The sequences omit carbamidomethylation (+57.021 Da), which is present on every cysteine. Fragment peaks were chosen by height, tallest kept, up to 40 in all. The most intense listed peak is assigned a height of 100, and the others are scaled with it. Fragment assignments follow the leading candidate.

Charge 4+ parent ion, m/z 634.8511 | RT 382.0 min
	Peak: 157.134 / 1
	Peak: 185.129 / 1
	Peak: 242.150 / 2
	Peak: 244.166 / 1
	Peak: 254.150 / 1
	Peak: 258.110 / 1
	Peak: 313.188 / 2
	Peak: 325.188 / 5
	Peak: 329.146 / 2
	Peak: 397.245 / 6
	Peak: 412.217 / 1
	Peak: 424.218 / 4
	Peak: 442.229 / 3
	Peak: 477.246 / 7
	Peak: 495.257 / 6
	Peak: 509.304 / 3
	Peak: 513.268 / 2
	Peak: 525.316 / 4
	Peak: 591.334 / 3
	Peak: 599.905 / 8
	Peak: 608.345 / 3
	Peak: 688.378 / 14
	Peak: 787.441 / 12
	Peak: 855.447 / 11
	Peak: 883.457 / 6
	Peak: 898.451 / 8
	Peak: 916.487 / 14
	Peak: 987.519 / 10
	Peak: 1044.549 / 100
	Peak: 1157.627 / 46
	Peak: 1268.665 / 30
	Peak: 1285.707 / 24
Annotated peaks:
ion	m/z
y4	525.316
y5 +Y	688.378
y6 +V	787.441
y7 +E	916.487
y8 +A	987.519
y9 +G	1044.549
y10 +I	1157.627
y11 +Q	1285.707
b2 +IA	185.129
b6	509.304
y11-NH3	1268.665
y15-NH3^2+	855.447
a2	157.134
int IQ	242.150
int PVG	254.150
int QE	258.110
int AIQ	313.188
int APVG	325.188
int QEA	329.146
int PVGAS	412.217
int IQEA	442.229
int PVGAST	513.268
Proposed peptides:
1. IAPVGASTIQEAIQIGAEVYQHLK (highly likely, 90%)
Modifications: none; Monoisotopic mass: 2535.3697 Da; Precursor mass error: +2.2 ppm; Share of listed intensity explained: 85%; Cleavages seen: 10 of 23; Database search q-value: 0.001; Source protein: Enolase 2 (ENO2, Q9BPL7); Peptide ends: one end was not made by the enzyme

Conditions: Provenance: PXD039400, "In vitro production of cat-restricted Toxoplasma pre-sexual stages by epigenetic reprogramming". Organisms in this study: Homo sapiens and Toxoplasma gondii RH. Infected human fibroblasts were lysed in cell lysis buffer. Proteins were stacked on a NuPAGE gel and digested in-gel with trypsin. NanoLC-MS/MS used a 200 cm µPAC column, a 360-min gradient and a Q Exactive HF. Peptides were produced with trypsin as the protease. Measured on Q Exactive HF.